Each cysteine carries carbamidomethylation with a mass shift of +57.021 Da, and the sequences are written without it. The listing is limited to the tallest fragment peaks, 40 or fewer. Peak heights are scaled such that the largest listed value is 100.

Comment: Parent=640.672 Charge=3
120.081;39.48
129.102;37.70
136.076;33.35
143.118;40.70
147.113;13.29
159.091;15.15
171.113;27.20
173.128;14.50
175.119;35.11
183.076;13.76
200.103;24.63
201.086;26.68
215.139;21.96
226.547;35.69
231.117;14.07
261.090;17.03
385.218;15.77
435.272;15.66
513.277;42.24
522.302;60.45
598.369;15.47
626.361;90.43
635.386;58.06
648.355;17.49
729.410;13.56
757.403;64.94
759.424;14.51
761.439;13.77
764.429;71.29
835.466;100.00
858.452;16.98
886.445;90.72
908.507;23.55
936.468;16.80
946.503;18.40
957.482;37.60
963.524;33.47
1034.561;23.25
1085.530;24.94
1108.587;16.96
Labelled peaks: y1 +R (175.119) | y3 +FI (435.272) | y4 +S (522.302) | y5 +I (635.386) | y6 +E (764.429) | y7 +A (835.466) | y8 +Q (963.524) | y9 +A (1034.561) | b3 +RLD (385.218) | b4 +Q (513.277) | b5 +L (626.361) | b6 +M (757.403) | b7 +E (886.445) | b8 +A (957.482) | b9 +Q (1085.530) | y8-17 (946.503) | a5 (598.369) | a6 (729.410) | a7 (858.452) | internal-EA-18 (183.076) | internal-AQ (200.103) | internal-EA (201.086) | internal-ME (261.090) | imm(F) (120.081)
Best match: RLDQLMEAQAEISFIR (prob. 99%)
Formula: C83H138N24O26S
Calculated monoisotopic mass: 1918.9935 Da
Matched intensity: 73%
Backbone bonds with an ion: 12 of 15
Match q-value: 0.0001
Source protein: Ribosomal protein uS12 methylthiotransferase RimO (rimO, H9UDW7)
Taxon: Fervidobacterium pennivorans
Order not fixed by the main ion series: R1-D3, F14-I15
Probably co-isolated: AVAEFIASLTEK, 2+, precursor 639.85. Ions: y1 (147.113) | b2 (171.113) | y6 (648.355) | y7 (761.439) | y8 (908.507) | y10 (1108.587)

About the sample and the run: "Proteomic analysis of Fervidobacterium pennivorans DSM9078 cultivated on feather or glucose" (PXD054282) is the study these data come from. The material is from Fervidobacterium pennivorans DSM 9078. Digestion protease: trypsin. Instrument = Orbitrap Exploris 480.